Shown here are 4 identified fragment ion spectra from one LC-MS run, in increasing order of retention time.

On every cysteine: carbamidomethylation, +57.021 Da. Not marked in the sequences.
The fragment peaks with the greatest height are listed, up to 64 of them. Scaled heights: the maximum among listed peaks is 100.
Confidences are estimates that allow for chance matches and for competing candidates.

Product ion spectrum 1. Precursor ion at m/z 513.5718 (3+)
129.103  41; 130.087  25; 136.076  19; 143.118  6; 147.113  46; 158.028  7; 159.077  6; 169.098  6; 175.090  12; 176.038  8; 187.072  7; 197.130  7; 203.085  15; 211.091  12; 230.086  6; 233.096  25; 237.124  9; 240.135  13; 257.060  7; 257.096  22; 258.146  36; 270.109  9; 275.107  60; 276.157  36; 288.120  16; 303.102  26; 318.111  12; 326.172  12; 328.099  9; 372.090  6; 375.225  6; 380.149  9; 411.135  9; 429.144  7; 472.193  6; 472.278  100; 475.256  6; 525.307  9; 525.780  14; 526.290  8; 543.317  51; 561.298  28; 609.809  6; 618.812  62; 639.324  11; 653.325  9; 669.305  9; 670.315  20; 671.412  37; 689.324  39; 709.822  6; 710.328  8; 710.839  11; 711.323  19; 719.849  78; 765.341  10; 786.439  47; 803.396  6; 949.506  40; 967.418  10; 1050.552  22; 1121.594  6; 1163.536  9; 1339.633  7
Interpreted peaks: 147.113 y1 +K, 276.157 y2 +E, 375.225 y3 +V, 472.278 y4 +P, 543.317 y5 +A, 671.412 y6 +K, 786.439 y7 +D, 949.506 y8 +Y, 475.256 y8(2+), 1050.552 y9 +T, 525.780 y9(2+), 1121.594 y10 +A, 561.298 y10(2+), 618.812 y11(2+) +D, 129.103 y1-H2O, 130.087 y1-NH3, 258.146 y2-H2O, 525.307 y5-H2O, 526.290 y5-NH3, 609.809 y11-H2O(2+), 159.077 int DA-CO, 169.098 int AP, 187.072 int DA, 197.130 int PV, 270.109 int DAT-H2O, 288.120 int DAT, 326.172 int PVE, 380.149 int TYD, 136.076 imm(Y)
Interpretation: [Carbamyl]-VCDATYDKAPVEK - 0.90
Calculated monoisotopic mass: 1537.7083 Da
Explained intensity: 58%
Order not shown by the fragments: V1-C2

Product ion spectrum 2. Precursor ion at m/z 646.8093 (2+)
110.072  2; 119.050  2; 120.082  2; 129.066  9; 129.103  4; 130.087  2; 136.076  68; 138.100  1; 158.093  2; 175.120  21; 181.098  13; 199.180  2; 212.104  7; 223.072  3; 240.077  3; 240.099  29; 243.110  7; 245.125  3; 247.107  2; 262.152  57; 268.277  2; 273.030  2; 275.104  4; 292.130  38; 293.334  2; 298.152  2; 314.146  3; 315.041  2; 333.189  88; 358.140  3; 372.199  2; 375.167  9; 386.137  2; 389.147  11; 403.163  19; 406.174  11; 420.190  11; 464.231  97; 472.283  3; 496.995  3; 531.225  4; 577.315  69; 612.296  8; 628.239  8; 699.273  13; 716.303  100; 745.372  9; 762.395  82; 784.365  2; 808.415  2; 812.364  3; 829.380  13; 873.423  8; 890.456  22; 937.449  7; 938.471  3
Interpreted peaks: 175.120 y1 +R, 262.152 y2 +S, 333.189 y3 +A, 464.231 y4 +M, 577.315 y5 +L, 762.395 y7 +NA, 890.456 y8 +Q, 240.099 b2 +[Gln->pyro-Glu]-QQ, 403.163 b3 +Y, 531.225 b4 +Q, 716.303 b6 +NA, 829.380 b7 +L, 158.093 y1-NH3, 245.125 y2-NH3, 745.372 y7-NH3, 873.423 y8-NH3, 223.072 b2-NH3, 386.137 b3-NH3, 628.239 b5-NH3, 699.273 b6-NH3, 812.364 b7-NH3, 212.104 a2, 375.167 a3, 243.110 int QN, 292.130 int QY, 314.146 int QNA, 406.174 int YQN, 420.190 int QYQ, 136.076 imm(Y)
Interpretation: [Gln->pyro-Glu]-QQYQNALMASR - 0.99
Calculated monoisotopic mass: 1291.5979 Da
Explained intensity: 89%
Order not shown by the fragments: Q1-Q2, N5-A6

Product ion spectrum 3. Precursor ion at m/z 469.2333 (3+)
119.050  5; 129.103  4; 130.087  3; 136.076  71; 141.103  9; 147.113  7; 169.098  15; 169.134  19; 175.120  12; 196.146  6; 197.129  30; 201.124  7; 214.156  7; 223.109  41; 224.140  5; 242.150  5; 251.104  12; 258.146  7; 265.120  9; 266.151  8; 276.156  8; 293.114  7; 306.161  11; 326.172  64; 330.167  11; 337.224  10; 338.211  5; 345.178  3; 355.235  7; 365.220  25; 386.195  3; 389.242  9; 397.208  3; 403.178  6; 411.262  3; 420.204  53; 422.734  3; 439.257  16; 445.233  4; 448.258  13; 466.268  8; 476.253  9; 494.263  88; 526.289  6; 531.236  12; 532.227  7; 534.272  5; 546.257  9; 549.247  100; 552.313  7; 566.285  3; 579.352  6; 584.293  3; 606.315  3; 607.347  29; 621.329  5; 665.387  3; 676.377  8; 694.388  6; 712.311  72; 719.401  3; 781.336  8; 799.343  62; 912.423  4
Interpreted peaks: 175.120 y1 +R, 306.161 y2 +M, 420.204 y3 +N, 549.247 y4 +E, 712.311 y5 +Y, 799.343 y6 +S, 912.423 y7 +I, 169.098 b2 +PA, 266.151 b3 +P, 365.220 b4 +V, 494.263 b5 +E, 607.347 b6 +I, 403.178 y3-NH3, 531.236 y4-H2O, 781.336 y6-H2O, 476.253 b5-H2O, 141.103 a2, 337.224 a4, 466.268 a5, 579.352 a6, 169.134 int PV-CO, 197.129 int PV, 201.124 int IS, 223.109 int SY-CO, 251.104 int SY, 265.120 int YE-CO, 293.114 int YE, 326.172 int PVE, 330.167 int EIS, 397.208 int APVE, 439.257 int PVEI, 526.289 int PVEIS, 136.076 imm(Y)
Interpretation: PAPVEISYENMR - 0.99
Calculated monoisotopic mass: 1404.6708 Da
Explained intensity: 83%
Order not shown by the fragments: P1-A2

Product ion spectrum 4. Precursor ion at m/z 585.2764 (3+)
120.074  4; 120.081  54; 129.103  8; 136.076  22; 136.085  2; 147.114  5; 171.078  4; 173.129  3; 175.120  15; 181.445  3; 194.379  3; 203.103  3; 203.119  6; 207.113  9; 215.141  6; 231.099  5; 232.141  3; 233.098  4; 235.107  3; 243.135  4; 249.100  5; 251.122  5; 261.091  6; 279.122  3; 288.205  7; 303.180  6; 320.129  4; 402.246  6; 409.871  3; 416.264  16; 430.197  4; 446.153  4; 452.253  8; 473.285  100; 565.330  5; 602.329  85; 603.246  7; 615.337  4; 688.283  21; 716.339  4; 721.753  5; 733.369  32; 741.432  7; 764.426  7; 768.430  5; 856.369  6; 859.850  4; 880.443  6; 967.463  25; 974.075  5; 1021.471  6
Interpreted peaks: 175.120 y1 +R, 288.205 y2 +L, 416.264 y4 +GA, 473.285 y5 +G, 602.329 y6 +E, 733.369 y7 +M, 880.443 y8 +F, 967.463 y9 +S, 243.135 b2 +LE, 688.283 b6, 716.339 y7-NH3, 856.369 b8-H2O, 215.141 a2, 207.113 int SF-CO, 233.098 int ME-CO, 235.107 int SF, 261.091 int ME, 430.197 int TNDV, 446.153 int DTND, 120.081 imm(F)
Interpretation: LEDTNDVSFMEGGALR - 0.99
Calculated monoisotopic mass: 1752.7989 Da
Explained intensity: 71%
Order not shown by the fragments: L1-E2, D3-D6, G13-A14

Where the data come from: Sample organism: Homo sapiens. The peptides result from digestion with trypsin. For these spectra the fragmentation method was HCD.